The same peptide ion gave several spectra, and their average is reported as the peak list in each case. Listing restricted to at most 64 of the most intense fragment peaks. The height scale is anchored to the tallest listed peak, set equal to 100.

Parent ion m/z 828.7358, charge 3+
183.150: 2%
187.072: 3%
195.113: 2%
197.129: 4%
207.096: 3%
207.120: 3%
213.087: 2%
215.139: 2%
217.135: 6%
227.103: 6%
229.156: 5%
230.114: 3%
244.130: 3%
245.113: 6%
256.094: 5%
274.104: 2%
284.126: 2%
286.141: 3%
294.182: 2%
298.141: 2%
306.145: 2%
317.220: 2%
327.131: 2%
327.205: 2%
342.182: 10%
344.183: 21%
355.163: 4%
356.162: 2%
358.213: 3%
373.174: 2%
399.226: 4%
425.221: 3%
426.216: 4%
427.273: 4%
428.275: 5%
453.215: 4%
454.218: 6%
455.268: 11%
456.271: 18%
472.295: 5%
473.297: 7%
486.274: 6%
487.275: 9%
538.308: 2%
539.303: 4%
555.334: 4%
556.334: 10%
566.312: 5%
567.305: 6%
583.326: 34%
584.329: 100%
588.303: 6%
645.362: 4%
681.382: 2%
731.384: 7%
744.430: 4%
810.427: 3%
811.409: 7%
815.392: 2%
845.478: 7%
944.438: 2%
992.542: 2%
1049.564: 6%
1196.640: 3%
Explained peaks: 187.072 b2; 256.094 b3-H2O; 274.104 b3; 317.220 y3; 327.131 b4-H2O; 645.362 y6; 744.430 y7; 845.478 y8; 992.542 y9; 1049.564 y10; 1196.640 y11
Putative peptide: GESAPAEQLFEEFGFTVDNVVAK
ID confidence: high
Lower-ranked matches: -
Calculated mass: 2483.1856 Da
Matched intensity: 10%

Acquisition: The biological material was derived from Escherichia coli. MS/MS fragmentation: HCD.